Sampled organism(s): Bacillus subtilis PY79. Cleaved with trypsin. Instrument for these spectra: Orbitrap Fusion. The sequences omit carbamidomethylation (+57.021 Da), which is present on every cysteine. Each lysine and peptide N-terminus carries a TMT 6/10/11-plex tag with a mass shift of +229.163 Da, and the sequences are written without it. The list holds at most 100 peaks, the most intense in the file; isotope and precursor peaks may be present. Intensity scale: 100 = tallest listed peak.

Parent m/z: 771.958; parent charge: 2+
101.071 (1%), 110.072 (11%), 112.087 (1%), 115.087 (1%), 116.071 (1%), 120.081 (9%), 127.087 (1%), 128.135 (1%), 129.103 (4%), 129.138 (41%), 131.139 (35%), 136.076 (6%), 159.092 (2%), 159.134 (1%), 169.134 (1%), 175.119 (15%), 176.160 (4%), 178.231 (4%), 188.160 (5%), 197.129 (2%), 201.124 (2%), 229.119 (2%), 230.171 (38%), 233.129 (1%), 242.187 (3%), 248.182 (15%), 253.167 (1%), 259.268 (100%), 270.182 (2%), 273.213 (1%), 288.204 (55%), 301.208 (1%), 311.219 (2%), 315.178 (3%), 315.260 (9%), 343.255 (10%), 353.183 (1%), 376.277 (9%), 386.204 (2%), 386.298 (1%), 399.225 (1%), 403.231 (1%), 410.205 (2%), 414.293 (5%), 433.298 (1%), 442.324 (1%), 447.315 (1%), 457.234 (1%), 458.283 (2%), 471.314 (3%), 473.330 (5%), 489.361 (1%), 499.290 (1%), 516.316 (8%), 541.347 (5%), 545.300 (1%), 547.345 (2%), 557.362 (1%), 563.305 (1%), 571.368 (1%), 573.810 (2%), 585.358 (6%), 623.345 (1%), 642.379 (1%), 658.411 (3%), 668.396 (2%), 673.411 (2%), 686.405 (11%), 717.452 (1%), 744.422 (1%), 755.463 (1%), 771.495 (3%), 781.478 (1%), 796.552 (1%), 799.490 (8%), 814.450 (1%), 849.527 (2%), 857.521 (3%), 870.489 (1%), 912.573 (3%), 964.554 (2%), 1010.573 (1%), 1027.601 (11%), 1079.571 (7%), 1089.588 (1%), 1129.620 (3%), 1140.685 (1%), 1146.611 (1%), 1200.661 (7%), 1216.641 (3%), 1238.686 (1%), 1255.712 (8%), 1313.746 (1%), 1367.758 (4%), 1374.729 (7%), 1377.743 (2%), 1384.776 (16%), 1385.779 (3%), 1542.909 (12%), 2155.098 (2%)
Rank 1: LAGNTLLDLDIR
Est. probability: 99%
Explained intensity: 52%
Cleavages seen: 11 of 11
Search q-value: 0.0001
Precursor neutral mass: 1541.901 Da
Residues whose order the peaks leave open: none
Peak identities: 175.119 (y1+) | 288.204 (y2+) | 403.231 (y3+) | 516.316 (y4+) | 744.422 (y6+) | 1129.620 (y10+) | 1200.661 (y11+) | 343.255 (b1+) | 414.293 (b2+) | 471.314 (b3+) | 585.358 (b4+) | 686.405 (b5+) | 799.490 (b6+) | 912.573 (b7+) | 1027.601 (b8+) | 1140.685 (b9+) | 1255.712 (b10+) | 386.204 (y3-NH3+) | 499.290 (y4-NH3+) | 668.396 (b5-H2O+) | 781.478 (b6-H2O+) | 1010.573 (b8-NH3+) | 1238.686 (b10-NH3+) | 315.260 (a1+) | 386.298 (a2+) | 557.362 (a4+) | 658.411 (a5+) | 771.495 (a6+) | 1542.909 (precursor+) | 457.234 (int. LDLD) | 112.087 (Imm-R-NH3) | 230.171 (cleaved tag) | 128.135 (tag reporter) | 129.138 (tag reporter) | 131.139 (tag reporter)